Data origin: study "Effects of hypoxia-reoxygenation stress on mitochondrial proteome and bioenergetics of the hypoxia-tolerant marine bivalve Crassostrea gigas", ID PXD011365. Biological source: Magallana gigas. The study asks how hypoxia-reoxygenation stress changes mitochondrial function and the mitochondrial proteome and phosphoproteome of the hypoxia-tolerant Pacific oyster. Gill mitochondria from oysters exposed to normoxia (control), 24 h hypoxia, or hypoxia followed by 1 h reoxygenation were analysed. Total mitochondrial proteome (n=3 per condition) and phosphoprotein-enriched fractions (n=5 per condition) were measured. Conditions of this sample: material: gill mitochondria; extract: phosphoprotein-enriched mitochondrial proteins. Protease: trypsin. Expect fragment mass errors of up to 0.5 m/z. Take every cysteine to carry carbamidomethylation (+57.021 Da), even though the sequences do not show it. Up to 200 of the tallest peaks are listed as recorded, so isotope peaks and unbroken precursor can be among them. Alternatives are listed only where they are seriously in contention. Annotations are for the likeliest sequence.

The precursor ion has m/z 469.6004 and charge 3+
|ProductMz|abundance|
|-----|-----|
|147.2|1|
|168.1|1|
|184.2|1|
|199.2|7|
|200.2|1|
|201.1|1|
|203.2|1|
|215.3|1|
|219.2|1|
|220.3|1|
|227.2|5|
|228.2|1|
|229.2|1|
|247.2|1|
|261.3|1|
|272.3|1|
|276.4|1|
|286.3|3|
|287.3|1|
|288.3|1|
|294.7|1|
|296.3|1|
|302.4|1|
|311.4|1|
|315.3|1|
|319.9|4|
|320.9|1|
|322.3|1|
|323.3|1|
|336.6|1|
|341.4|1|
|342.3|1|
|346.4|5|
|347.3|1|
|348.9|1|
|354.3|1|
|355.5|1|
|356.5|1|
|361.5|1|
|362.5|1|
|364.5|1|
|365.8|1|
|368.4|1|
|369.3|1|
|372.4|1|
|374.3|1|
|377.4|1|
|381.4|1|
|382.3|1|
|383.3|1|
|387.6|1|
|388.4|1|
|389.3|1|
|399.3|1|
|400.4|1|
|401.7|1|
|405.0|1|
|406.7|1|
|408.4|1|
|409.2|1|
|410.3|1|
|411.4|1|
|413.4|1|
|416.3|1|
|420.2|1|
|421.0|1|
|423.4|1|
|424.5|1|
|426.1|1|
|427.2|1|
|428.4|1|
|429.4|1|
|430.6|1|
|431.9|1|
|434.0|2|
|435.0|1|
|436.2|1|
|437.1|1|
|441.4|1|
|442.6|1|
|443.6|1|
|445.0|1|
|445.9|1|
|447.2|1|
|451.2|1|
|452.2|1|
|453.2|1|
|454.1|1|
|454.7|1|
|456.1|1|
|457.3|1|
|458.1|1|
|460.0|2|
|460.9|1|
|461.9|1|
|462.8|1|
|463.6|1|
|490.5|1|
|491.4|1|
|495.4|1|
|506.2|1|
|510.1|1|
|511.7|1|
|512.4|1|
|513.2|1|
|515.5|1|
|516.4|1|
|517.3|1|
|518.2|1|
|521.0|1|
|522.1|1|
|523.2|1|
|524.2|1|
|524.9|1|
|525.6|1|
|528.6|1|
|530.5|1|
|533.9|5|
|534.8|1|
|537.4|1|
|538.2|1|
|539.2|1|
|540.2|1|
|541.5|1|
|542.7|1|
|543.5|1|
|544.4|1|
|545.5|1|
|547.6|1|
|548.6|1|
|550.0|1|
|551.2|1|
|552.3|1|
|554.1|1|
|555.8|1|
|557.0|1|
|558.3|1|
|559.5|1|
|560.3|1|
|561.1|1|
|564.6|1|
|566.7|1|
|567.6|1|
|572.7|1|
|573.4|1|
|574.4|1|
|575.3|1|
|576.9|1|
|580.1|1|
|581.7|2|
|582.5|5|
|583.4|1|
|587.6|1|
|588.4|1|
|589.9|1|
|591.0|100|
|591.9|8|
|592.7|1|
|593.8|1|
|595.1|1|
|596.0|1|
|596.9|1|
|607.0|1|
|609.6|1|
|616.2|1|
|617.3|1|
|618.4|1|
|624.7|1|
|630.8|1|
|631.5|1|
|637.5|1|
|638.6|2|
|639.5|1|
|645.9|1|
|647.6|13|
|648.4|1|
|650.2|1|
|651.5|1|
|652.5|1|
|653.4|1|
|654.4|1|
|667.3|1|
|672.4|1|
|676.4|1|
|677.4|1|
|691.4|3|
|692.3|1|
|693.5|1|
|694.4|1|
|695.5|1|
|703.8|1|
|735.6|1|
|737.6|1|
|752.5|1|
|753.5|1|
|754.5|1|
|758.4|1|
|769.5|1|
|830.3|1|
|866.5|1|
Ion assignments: {"319.9": "y5++", "533.9": "y9++", "591.0": "y10++", "647.6": "y11++", "227.2": "b2+", "199.2": "a2+"}
Leading candidate: LLNSLLDSKFEK
How sure: 99%
Precursor error: -1.6 ppm
Matched intensity: 56%
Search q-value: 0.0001
Observed mass: 1405.779 Da
Residues the ladder does not order: S4-D7, S8-K12